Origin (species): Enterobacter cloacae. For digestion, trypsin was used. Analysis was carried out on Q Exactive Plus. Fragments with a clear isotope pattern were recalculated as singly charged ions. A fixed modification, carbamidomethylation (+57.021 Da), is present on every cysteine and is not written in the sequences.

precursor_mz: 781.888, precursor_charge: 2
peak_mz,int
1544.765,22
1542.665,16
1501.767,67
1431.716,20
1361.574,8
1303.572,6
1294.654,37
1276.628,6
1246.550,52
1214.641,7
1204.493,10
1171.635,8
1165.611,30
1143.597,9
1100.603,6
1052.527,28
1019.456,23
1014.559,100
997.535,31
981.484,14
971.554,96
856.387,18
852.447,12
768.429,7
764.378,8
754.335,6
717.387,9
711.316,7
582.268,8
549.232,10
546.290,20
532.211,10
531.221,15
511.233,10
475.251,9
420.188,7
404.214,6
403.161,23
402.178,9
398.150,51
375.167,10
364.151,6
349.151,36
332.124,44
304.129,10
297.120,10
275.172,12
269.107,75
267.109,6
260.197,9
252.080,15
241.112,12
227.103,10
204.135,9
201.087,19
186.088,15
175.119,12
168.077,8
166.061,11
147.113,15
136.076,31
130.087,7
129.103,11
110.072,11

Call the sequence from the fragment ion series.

The precursor is at m/z 781.888, its charge is 2+, and its neutral mass is 1561.761 Da.

Here is the y series, read from the C-terminus and starting from water plus a proton (19.018):
y1 147.113: +128.095 = K
y2 260.197: +113.084 = L/I
y 852.447: +592.250 = a gap, left open
y 981.484: +129.037 = E
y 1052.527: +71.043 = A
y 1165.611: +113.084 = L/I
y 1294.654: +129.043 = E
y 1431.716: +137.062 = H
Delta mass, final y ion to intact peptide (MH+): 131.05 = M

b ladder from the N-terminus, baseline proton = 1.007:
b2 269.107: +268.100 = possibly H + M (order not shown)
b3 398.150: +129.043 = E
b4 511.233: +113.083 = L/I
b5 582.268: +71.035 = A
b6 711.316: +129.048 = E
b 1204.493: +493.177 = a gap, left open
b 1303.572: +99.079 = V
From the last b ion up to MH+ less water: 241.19 = possibly K + L/I (order not shown)

Putting the steps together: MHELAE[gap 493.177]VLK. This is not a full sequence. Read L as L or I.

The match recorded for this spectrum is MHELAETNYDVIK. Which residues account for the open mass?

The gap of 493.177 is TNYD, calculated 493.181.
The whole peptide comes to 1561.745 Da, against 1561.761 measured.

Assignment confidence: 90%
Ion assignments:
147.113 → y1
260.197 → y2
852.447 → y7
981.484 → y8
1052.527 → y9
1165.611 → y10
1294.654 → y11
1431.716 → y12
269.107 → b2
398.150 → b3
511.233 → b4
582.268 → b5
711.316 → b6
1204.493 → b10
1303.572 → b11
129.103 → y1-18
130.087 → y1-17
241.112 → a2
110.072 → immonium H
136.076 → immonium Y